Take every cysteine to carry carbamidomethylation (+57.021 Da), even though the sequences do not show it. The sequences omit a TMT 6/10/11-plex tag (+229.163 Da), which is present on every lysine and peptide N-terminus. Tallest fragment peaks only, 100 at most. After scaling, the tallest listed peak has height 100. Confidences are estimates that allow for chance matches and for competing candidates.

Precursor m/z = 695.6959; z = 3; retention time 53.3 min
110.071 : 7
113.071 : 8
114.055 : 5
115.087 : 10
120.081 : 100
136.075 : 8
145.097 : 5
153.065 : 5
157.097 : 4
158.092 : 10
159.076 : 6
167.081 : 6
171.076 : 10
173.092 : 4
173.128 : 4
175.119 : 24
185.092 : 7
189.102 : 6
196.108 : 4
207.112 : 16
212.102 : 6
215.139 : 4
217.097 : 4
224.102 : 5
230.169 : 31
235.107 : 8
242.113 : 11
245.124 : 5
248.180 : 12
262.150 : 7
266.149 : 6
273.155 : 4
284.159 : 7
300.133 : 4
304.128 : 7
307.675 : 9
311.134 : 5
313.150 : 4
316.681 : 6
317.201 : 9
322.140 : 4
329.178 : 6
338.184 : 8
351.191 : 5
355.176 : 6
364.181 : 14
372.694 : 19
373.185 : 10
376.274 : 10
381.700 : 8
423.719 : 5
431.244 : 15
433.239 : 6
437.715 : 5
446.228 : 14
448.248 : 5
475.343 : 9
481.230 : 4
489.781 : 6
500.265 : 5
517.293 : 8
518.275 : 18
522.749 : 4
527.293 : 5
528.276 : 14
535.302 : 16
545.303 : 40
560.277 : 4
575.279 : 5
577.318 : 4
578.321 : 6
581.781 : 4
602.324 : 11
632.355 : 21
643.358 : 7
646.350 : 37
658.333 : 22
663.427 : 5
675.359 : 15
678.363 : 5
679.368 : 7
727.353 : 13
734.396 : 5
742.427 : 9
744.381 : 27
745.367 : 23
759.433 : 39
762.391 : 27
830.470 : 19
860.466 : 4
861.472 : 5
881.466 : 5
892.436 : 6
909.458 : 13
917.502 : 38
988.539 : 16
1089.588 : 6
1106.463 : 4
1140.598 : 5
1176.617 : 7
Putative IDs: {"SGGSR[Deamidated]SFSTASAITPSVSR": 0.90}
PTMs: citrullination on R5
Theoretical neutral mass: 2084.0701 Da
Backbone bonds with an ion: 16 of 18
Protein: Keratin, type II cytoskeletal 5 (KRT5, P13647)
Protein positions: 11-29
Precursor neutral mass: 2084.066 Da
Ions assigned:
120.08 immonium F
145.10 internal TA-CO
157.10 internal PS-CO
158.09 y1-NH3
159.08 internal AS
167.08 internal PS-H2O
173.09 internal TA
175.12 y1
185.09 internal PS
207.11 internal SF-CO
215.14 internal IT
217.10 internal SF-H2O
230.17 tag ion
235.11 internal SF
245.12 y2-NH3
262.15 y2
266.15 internal PSV-H2O
273.16 y5++
284.16 internal PSV
304.13 internal SFS-H2O
317.20 b1
322.14 internal SFS
329.18 b5-H2O++
338.18 b5++
372.69 b6-H2O++
373.19 b6-NH3++
381.70 b6++
431.24 b3
446.23 b7-H2O++
448.25 y4
500.27 b4-H2O
518.28 b4
527.29 y5-H2O
528.28 y5-NH3
545.30 y5
646.35 y6
658.33 b5-NH3
675.36 b5
734.40 a6
744.38 b6-H2O
745.37 b6-NH3
759.43 y7
762.39 b6
830.47 y8
881.47 a7
892.44 b7-NH3
909.46 b7
917.50 y9
988.54 y10
1089.59 y11
1176.62 y12

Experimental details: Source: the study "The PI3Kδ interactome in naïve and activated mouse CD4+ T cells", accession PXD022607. Source organism: Mus musculus. Experimental condition: material: CD4+ T cell blasts; extract: streptavidin affinity purification; mixed: p110δ-AviTag vs control pull-down, unstimulated vs TCR-stimulated. Protease: trypsin. Fragmentation: HCD; instrument: Q Exactive Plus.